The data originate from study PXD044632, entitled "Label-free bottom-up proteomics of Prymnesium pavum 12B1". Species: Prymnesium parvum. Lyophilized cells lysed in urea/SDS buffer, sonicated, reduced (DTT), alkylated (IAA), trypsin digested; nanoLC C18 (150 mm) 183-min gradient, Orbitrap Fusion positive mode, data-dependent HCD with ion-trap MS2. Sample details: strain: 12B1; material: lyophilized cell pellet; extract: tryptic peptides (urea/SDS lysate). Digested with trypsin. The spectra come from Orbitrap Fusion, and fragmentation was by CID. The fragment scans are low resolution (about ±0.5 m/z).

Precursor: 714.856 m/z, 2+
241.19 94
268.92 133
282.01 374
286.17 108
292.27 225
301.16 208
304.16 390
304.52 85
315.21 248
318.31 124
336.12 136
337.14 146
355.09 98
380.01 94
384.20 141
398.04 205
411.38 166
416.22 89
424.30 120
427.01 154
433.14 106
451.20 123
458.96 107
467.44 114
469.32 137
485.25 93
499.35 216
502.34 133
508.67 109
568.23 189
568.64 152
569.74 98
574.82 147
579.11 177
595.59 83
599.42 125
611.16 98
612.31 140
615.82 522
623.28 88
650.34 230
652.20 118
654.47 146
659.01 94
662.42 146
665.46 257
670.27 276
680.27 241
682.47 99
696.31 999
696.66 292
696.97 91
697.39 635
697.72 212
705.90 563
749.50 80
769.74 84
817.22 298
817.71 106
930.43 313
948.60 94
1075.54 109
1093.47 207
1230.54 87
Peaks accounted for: 336.12 = b3, 499.35 = b4, 612.31 = b5, 615.82 = y10²⁺, 665.46 = y11²⁺, 680.27 = y6, 705.90 = parent-H2O²⁺, 749.50 = b6, 817.22 = y7, 930.43 = y8, 1093.47 = y9, 1230.54 = y10
Top hit: VVHYLHSSTEEK
How sure: 0.99
Modifications: none | Theoretical neutral mass: 1427.7045 Da | Intensity explained: 25% | Protein's organism: Prymnesium parvum